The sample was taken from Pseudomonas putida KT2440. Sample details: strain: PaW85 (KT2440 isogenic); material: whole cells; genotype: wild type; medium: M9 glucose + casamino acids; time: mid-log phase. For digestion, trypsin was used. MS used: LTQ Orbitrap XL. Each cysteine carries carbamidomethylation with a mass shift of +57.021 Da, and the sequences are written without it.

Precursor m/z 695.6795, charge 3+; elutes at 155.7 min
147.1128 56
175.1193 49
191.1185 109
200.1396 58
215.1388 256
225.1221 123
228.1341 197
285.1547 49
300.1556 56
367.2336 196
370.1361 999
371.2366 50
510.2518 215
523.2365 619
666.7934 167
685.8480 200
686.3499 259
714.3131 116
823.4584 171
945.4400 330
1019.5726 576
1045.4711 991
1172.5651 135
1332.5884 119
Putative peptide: ELGINLIDTAPAYGHSEER
Confidence: fairly confident
Formula: C90H141N25O32 | Monoisotopic mass: 2084.0174 Da | Intensity explained: 49% | Source protein: D-arabinose 1-dehydrogenase (PP_4932, Q88D95) | Neutral mass: 2084.017 Da | Order taken from the database: E1-G3, I4-I7, D8-A10, P11-Y13, G14-E18
Interpreted peaks:
175.1193	y1
200.1396	int(IN-CO)
215.1388	a2
225.1221	b2-H2O
228.1341	int(IN)
285.1547	int(GIN)
300.1556	b3
510.2518	b5-NH3
523.2365	y9 2+
666.7934	y12 2+
714.3131	y6
1045.4711	y9
1332.5884	y12